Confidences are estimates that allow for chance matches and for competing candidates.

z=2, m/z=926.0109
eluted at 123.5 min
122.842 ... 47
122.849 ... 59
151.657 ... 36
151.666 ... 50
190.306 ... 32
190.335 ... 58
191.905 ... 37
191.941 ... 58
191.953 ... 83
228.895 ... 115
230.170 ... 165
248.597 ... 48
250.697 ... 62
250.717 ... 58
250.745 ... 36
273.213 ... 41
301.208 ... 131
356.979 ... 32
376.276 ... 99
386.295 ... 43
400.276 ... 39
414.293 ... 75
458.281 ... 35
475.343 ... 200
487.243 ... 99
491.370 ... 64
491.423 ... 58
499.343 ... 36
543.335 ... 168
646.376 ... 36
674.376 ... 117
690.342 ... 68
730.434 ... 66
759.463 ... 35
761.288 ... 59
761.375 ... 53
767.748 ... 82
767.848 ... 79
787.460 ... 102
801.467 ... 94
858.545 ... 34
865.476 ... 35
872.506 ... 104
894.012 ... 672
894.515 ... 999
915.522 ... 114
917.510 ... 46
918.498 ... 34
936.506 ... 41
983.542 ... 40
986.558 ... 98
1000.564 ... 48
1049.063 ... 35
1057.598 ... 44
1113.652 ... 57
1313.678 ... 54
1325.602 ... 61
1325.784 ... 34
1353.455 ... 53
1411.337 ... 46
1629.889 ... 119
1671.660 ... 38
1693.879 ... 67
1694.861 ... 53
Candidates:
- (+229.16)-AIEMLQAAGM(+15.99)DVK(+229.16)	99%
Formula: C74[13C]8H141N17[15N]2O24S2
Calculated monoisotopic mass: 1850.0047 Da
Precursor mass error: +1.4 ppm
Bonds covered: 10 of 12
Precursor neutral mass: 1850.007 Da
Residues the ladder does not order: G9-D11
Matched peaks:
122.842 ... 47 ?
122.849 ... 59 ?
151.657 ... 36 ?
151.666 ... 50 ?
190.306 ... 32 ?
190.335 ... 58 ?
191.905 ... 37 ?
191.941 ... 58 ?
191.953 ... 83 ?
228.895 ... 115 ?
230.170 ... 165 cleaved tag
248.597 ... 48 ?
250.697 ... 62 ?
250.717 ... 58 ?
250.745 ... 36 ?
273.213 ... 41 a1+
301.208 ... 131 b1+
356.979 ... 32 ?
376.276 ... 99 y1+
386.295 ... 43 a2+
400.276 ... 39 ?
414.293 ... 75 b2+
458.281 ... 35 ?
475.343 ... 200 y2+
487.243 ... 99 ?
491.370 ... 64 ?
491.423 ... 58 ?
499.343 ... 36 ?
543.335 ... 168 b3+
646.376 ... 36 ?
674.376 ... 117 b4+
690.342 ... 68 ?
730.434 ... 66 y5-CH4SO+
759.463 ... 35 a5+
761.288 ... 59 ?
761.375 ... 53 ?
767.748 ... 82 ?
767.848 ... 79 ?
787.460 ... 102 b5+
801.467 ... 94 y6-CH4SO+
858.545 ... 34 ?
865.476 ... 35 y6+
872.506 ... 104 y7-CH4SO+
894.012 ... 672 precursor-CH4SO++
894.515 ... 999 precursor-CH4SO++ M+1
915.522 ... 114 b6+
917.510 ... 46 ?
918.498 ... 34 y7-H2O+
936.506 ... 41 y7+
983.542 ... 40 ?
986.558 ... 98 b7+
1000.564 ... 48 y8-CH4SO+
1049.063 ... 35 ?
1057.598 ... 44 b8+
1113.652 ... 57 y9-CH4SO+
1313.678 ... 54 ?
1325.602 ... 61 ?
1325.784 ... 34 ?
1353.455 ... 53 ?
1411.337 ... 46 ?
1629.889 ... 119 ?
1671.660 ... 38 ?
1693.879 ... 67 ?
1694.861 ... 53 ?

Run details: organism=Lacticaseibacillus rhamnosus. Experimental condition: strain: BS-Pro-8 (KCTC 15876BP); material: bacterial vesicles (extracellular vesicles and cell-derived vesicles, pooled); method: TMT 6-plex, nano-LC C18, Orbitrap Exploris 480; tmt channels: extracellular vesicles and cell-derived vesicles. Peptides were generated by digestion with trypsin. These are HCD spectra.